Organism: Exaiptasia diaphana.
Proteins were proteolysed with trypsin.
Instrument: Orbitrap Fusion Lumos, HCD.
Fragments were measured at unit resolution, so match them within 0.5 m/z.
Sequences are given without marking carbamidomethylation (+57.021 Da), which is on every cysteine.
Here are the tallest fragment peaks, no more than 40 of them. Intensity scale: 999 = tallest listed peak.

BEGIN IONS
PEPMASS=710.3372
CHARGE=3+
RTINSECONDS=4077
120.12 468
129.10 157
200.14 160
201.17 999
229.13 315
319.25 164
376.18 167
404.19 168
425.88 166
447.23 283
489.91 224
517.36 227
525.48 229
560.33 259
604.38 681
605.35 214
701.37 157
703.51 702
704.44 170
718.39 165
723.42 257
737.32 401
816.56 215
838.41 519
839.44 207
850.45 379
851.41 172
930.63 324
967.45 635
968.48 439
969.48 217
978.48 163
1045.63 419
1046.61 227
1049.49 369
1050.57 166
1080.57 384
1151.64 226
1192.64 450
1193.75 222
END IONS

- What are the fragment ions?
  y3 at 319.25; y4 at 447.23; y5 at 560.33; y6 at 723.42; y7 at 838.41; y8 at 967.45; y9 at 1080.57; y10 at 1151.64; b3 at 404.19; b6 at 737.32; b7 at 850.45; b7^2 at 425.88; b8 at 978.48; b8^2 at 489.91; b9 at 1049.49; b9^2 at 525.48; a3 at 376.18; immonium F at 120.12; y7+i at 839.44; b7+i at 851.41; y8+i at 968.48; b9+i at 1050.57

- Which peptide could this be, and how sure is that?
  KCDFEGLQAIEDYLQSGR (99%)

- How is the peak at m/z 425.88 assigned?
  m/z 425.88 is due to b7^2, that is, the first 7 residues (KCDFEGL), charge 2+.

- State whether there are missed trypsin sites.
  1 (after K1).

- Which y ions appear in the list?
  y3, y4, y5, y6, y7, y8, y9 and y10.

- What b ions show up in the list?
  b3, b6, b7, b8 and b9.